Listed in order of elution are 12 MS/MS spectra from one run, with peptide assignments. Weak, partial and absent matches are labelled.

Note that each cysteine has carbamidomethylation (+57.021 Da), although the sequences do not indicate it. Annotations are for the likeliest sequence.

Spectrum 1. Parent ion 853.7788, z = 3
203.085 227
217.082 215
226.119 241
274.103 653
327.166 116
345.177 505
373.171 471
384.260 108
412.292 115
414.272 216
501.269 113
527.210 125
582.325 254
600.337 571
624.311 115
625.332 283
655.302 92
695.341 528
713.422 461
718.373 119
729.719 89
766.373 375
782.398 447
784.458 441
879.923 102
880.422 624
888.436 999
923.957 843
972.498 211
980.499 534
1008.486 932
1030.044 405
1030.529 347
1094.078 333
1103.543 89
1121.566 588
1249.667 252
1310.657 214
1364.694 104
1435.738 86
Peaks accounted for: 217.082 [b2] | 274.103 [b3] | 345.177 [a4] | 373.171 [b4] | 384.260 [int. GVKV] | 412.292 [int. KVIA] | 501.269 [b5] | 527.210 [int. PDGAAD] | 582.325 [b6-18] | 600.337 [b6] | 624.311 [y5] | 625.332 [y11(2+)] | 695.341 [y6] | 713.422 [b7] | 718.373 [y13(2+)] | 782.398 [y15(2+)] | 784.458 [b8] | 879.923 [y17-17(2+)] | 880.422 [y8] | 888.436 [y17(2+)] | 923.957 [y18(2+)] | 980.499 [y19(2+)] | 1008.486 [y9] | 1030.044 [y20(2+)] | 1094.078 [y21(2+)] | 1121.566 [y10] | 1249.667 [y11] | 1310.657 [b14] | 1364.694 [y12] | 1435.738 [y13]
Potential peptides:
#1 TDGVKVIAPDGAADKIQNAATGQYR [0.99]

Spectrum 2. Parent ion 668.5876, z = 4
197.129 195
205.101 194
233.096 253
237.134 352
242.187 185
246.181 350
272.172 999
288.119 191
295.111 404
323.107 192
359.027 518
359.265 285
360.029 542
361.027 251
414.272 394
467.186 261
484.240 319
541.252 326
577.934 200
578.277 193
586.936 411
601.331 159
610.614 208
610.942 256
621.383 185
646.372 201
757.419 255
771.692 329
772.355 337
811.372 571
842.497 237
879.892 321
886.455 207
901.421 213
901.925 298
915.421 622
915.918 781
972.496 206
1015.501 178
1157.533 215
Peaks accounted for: 237.134 [b2] | 246.181 [y2] | 288.119 [int. TAD] | 359.265 [y3] | 467.186 [b4] | 484.240 [int. PVTAD] | 541.252 [b13(3+)] | 586.936 [b14(3+)] | 610.614 [b15(3+)] | 610.942 [b15(3+) iso1] | 646.372 [y6] | 771.692 [b20(3+)] | 811.372 [b13(2+)] | 842.497 [y8] | 879.892 [b14(2+)] | 915.421 [b15(2+)] | 915.918 [b15(2+) iso1]
Potential peptides:
#1 VHDDVREWERPSDHAPVTADLKV [0.90]

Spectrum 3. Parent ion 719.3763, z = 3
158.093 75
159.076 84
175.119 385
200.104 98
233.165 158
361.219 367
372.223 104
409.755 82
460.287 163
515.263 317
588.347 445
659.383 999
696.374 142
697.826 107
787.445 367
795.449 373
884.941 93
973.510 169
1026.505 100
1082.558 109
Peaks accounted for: 158.093 [y1-17] | 159.076 [int. GT] | 175.119 [y1] | 200.104 [int. AQ] | 233.165 [a2] | 361.219 [y3] | 460.287 [y4] | 588.347 [y5] | 659.383 [y6] | 696.374 [b6] | 787.445 [y7] | 795.449 [b7] | 973.510 [y9] | 1082.558 [b10]
Potential peptides:
#1 LFQVHAVTEGTDAQAQVSVR [0.99]

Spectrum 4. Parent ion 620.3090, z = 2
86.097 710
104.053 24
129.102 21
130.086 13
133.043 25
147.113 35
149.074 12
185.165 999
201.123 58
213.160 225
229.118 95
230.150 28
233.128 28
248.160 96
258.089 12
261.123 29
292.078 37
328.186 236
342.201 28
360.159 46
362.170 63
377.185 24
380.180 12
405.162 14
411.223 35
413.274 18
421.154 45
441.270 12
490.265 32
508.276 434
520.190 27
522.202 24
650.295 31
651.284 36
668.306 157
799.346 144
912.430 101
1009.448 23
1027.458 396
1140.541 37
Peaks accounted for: 86.097 [Imm-L/I] | 104.053 [Imm-M] | 129.102 [y1-18] | 130.086 [y1-17] | 133.043 [Imm-C(cam)] | 147.113 [y1] | 185.165 [a2] | 201.123 [int. ID-28] | 213.160 [b2] | 229.118 [int. ID] | 230.150 [y2-18] | 233.128 [int. PY-28] | 248.160 [y2] | 258.089 [int. CP] | 261.123 [int. PY] | 292.078 [int. MC] | 328.186 [b3] | 342.201 [int. IDL] | 360.159 [int. DLM] | 362.170 [int. PYT] | 405.162 [int. LMC] | 411.223 [y3] | 413.274 [a4] | 421.154 [int. CPY] | 441.270 [b4] | 490.265 [y4-18] | 508.276 [y4] | 520.190 [int. DLMC] | 522.202 [int. CPYT] | 650.295 [y5-18] | 651.284 [y5-17] | 668.306 [y5] | 799.346 [y6] | 912.430 [y7] | 1009.448 [y8-18] | 1027.458 [y8] | 1140.541 [y9]
Potential peptides:
#1 VIDLMCPYTK [0.99]

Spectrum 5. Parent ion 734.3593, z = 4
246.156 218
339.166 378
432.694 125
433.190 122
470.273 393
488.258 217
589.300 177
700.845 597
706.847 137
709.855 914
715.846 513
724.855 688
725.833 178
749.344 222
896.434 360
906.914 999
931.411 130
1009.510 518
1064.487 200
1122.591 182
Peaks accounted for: 246.156 [y2] | 488.258 [y5] | 589.300 [y6] | 749.344 [y7] | 896.434 [b7] | 906.914 [y17(2+)] | 1009.510 [b8] | 1064.487 [y10] | 1122.591 [b9]
Potential peptides:
#1 YDNRFTVLLPGQTEHVDVTCTGGQAR [0.90]

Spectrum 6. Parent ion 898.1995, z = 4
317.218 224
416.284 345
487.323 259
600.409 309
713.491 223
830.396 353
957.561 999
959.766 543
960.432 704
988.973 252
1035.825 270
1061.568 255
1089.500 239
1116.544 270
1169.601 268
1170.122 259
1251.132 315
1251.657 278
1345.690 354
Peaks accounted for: 317.218 [y3] | 416.284 [y4] | 487.323 [y5] | 600.409 [y6] | 713.491 [y7] | 830.396 [b8] | 957.561 [y9] | 959.766 [b26(3+)] | 1061.568 [y19(2+)] | 1089.500 [b11] | 1116.544 [y31(3+)] | 1169.601 [y21(2+)] | 1251.132 [y22(2+)]
Potential peptides:
#1 NKGEQTTAAGMYSETHRLPETTTQDELLAVVAK [0.90]

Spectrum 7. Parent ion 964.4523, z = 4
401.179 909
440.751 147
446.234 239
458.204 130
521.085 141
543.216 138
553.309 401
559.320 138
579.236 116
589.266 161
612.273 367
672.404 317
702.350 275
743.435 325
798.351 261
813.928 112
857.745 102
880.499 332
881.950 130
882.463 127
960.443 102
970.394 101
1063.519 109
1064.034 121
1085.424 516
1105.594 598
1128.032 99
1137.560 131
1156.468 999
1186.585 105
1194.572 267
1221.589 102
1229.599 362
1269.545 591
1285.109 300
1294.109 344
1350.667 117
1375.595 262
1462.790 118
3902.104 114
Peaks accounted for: 401.179 [b3] | 440.751 [y8(2+)] | 446.234 [y4] | 543.216 [b9(2+)] | 553.309 [y10(2+)] | 559.320 [y5] | 612.273 [b5] | 672.404 [y6] | 743.435 [y7] | 798.351 [b6] | 880.499 [y8] | 881.950 [y16(2+)] | 970.394 [b8] | 1063.519 [y19(2+)] | 1085.424 [b9] | 1105.594 [y10] | 1156.468 [b10] | 1229.599 [y22(2+)] | 1269.545 [b11] | 1285.109 [y23-17(2+)] | 1375.595 [b24(2+)] | 1462.790 [y14]
Potential peptides:
#1 REDPNWGDDAIQANFDTFHYTNAAPQHALLNQGK [0.99]

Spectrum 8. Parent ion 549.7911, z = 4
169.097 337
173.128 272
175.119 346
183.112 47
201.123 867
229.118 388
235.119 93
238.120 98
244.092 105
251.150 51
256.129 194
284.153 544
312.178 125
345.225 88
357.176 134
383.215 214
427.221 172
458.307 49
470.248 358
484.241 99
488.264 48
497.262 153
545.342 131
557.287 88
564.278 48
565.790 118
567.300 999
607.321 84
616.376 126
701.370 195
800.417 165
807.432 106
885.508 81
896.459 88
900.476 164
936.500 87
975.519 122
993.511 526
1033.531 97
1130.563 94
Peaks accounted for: 169.097 [int. PA] | 175.119 [y1] | 201.123 [a2] | 229.118 [b2] | 235.119 [int. HP] | 238.120 [int. PAS-18] | 244.092 [int. DQ] | 251.150 [int. LH] | 256.129 [int. PAS] | 284.153 [y5(2+)] | 312.178 [y2] | 357.176 [int. LDQ] | 383.215 [y3] | 427.221 [int. PTID] | 470.248 [y4] | 484.241 [b5] | 497.262 [y9(2+)] | 565.790 [y10(2+)] | 567.300 [y5] | 701.370 [b13(2+)] | 800.417 [y14(2+)] | 896.459 [y8] | 900.476 [y16(2+)] | 993.511 [y9] | 1130.563 [y10]
Potential peptides:
#1 VEPASLDQLLHPTIDPSAHR [0.99]

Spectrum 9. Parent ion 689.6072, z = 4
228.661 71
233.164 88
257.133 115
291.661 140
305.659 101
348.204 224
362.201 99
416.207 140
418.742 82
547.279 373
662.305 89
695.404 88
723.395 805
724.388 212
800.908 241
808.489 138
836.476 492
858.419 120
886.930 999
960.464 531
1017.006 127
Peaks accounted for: 257.133 [b4(2+)] | 305.659 [b5(2+)] | 362.201 [b6(2+)] | 416.207 [b3] | 418.742 [b7(2+)] | 547.279 [y3] | 662.305 [y4] | 695.404 [a6] | 723.395 [b6] | 800.908 [y13(2+)] | 808.489 [a7] | 836.476 [b7] | 858.419 [y14(2+)] | 886.930 [y15(2+)] | 960.464 [y16(2+)] | 1017.006 [y17(2+)]
Potential peptides:
#1 CVRPPILFGDVSRPAPMTVDWWR [0.90]

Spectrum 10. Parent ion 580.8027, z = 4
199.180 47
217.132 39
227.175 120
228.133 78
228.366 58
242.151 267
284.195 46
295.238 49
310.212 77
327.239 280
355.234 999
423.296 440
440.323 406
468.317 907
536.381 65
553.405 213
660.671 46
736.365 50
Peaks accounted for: 199.180 [int. LI-28] | 227.175 [int. LI] | 228.133 [int. GLG] | 242.151 [b3] | 284.195 [int. GLI] | 327.239 [a4] | 355.234 [b4] | 440.323 [a5] | 468.317 [b5]
Potential peptides:
#1 AGLILFYDRQLYCGLGFDAK [0.60]

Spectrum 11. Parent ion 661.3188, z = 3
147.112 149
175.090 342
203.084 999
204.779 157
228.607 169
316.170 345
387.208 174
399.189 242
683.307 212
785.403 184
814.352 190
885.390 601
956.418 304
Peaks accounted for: 147.112 [y1] | 175.090 [a2] | 203.084 [b2] | 316.170 [b3] | 387.208 [b4] | 399.189 [int. APTE] | 683.307 [y5] | 814.352 [y6] | 885.390 [y7] | 956.418 [y8]
Potential peptides:
#1 AMLAPTEALQAAMFEEMK [0.90]

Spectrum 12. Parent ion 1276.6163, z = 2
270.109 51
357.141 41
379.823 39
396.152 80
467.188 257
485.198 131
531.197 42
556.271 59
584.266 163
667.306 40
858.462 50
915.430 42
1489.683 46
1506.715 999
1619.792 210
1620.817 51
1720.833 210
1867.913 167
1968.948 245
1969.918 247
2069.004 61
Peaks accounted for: 270.109 [int. GPD] | 357.141 [b4] | 396.152 [b5-18] | 467.188 [b6-18] | 485.198 [b6] | 556.271 [a7] | 584.266 [b7] | 667.306 [b8-18] | 858.462 [y7] | 915.430 [b10-18] | 1489.683 [y13-17] | 1506.715 [y13] | 1619.792 [y14] | 1720.833 [y15] | 1867.913 [y16] | 1968.948 [y17]
Potential peptides:
#1 SGPDGAVTFTLPEAGMYWVNANVR [0.90]

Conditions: Species sampled: Caulobacter vibrioides. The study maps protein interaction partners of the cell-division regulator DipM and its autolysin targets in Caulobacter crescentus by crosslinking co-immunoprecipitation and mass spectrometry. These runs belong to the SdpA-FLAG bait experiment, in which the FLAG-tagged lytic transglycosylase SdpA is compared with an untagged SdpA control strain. The sample: strain: NA1000 derivative; material: cells; extract: anti-FLAG co-immunoprecipitation after formaldehyde crosslinking. The digest was prepared with trypsin. The mass spectrometer used was Q Exactive Plus, with HCD as the fragmentation method.